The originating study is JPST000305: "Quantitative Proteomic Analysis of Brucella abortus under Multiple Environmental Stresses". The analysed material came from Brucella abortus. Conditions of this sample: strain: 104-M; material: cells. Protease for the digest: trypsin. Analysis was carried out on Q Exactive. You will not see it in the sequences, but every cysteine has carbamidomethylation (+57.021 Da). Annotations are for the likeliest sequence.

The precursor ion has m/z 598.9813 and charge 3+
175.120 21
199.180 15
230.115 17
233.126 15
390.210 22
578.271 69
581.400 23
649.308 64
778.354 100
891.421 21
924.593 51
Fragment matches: {"y1": 175.12, "y3": 390.21, "y5": 578.27, "y6": 649.31, "y7": 778.35, "a2": 199.18}
Interpretation: LLVYCAALIEAGMSQR (confidence 90%)
PTMs: only the fixed ones; Theoretical neutral mass: 1793.9168 Da; Error: +2.9 ppm; Share of listed intensity explained: 70%; Backbone bonds with an ion: 5 of 15; From protein: CbbQ/NirQ/NorQ/GpvN family protein (BruAb2_0929, Q576W9)